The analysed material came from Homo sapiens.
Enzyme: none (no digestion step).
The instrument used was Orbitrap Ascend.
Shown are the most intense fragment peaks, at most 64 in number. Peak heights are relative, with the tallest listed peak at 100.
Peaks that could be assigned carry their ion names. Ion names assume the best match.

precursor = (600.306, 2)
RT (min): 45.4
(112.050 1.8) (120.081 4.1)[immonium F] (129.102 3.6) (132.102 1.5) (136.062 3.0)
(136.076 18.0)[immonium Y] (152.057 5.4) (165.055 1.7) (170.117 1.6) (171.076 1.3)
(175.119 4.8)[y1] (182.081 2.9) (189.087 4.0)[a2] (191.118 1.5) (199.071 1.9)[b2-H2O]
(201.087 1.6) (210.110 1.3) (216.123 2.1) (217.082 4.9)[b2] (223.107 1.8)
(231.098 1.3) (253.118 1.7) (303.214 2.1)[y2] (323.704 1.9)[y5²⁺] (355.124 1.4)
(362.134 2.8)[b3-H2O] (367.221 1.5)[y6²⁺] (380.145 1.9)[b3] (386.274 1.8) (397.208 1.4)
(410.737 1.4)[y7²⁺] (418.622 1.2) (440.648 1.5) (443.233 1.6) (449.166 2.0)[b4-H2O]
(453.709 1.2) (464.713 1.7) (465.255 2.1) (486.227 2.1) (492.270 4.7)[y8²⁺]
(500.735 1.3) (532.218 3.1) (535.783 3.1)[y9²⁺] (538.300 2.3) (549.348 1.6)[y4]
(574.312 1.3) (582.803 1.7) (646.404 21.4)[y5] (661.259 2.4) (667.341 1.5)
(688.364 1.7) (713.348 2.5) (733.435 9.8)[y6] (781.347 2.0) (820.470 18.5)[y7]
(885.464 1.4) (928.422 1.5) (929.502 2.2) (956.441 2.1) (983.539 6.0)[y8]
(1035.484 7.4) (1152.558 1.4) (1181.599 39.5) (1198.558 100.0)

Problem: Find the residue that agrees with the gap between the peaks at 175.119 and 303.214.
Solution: The gap is 128.095, which matches lysine (K), residue mass 128.095.

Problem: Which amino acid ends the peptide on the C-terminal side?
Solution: Arginine, R.

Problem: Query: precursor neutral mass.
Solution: In daltons, 1198.597, from (m/z − 1.00728) × 2.

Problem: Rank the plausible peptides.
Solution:
* ESYSSPFVKR [firm]

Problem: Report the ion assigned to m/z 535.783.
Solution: The ion observed at m/z 535.783 is y9²⁺. It represents the last 9 residues (SYSSPFVKR), charge 2+.

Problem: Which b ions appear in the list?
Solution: b2 and b3.